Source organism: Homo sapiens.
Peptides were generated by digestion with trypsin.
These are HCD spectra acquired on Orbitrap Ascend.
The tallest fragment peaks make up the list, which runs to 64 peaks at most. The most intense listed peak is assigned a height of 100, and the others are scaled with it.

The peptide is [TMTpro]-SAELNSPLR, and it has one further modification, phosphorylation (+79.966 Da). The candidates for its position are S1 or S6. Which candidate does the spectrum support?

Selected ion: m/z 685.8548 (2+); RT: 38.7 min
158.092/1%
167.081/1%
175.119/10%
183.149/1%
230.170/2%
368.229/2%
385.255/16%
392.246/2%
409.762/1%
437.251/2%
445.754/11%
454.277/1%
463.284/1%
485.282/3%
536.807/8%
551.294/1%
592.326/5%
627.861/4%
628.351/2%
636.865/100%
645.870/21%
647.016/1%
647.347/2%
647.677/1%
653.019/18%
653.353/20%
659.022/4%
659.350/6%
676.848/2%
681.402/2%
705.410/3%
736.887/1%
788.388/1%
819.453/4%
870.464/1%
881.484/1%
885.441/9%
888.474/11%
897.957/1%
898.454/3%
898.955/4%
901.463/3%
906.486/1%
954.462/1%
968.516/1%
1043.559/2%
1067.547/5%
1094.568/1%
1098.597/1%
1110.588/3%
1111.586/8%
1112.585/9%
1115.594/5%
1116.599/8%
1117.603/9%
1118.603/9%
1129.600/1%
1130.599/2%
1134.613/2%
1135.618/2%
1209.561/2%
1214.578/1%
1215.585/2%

The site is S6: [TMTpro]-SAELNS[Phospho]PLR. Localization to S6 is in line with b3 at 592.326, b4 at 705.410 and b5 at 819.453; localization to S1 is not.

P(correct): 99%
Peaks accounted for:
* 175.119 = y1
* 385.255 = y3
* 392.246 = b1
* 463.284 = b2
* 592.326 = b3
* 705.410 = b4
* 819.453 = b5
* 158.092 = y1-NH3
* 368.229 = y3-NH3
* 454.277 = y4-H3PO4
* 681.402 = y6-H3PO4
* 881.484 = y8-H3PO4
* 888.474 = b6-H3PO4
* 636.865 = prec-H3PO4 2+
* 676.848 = prec-H2O 2+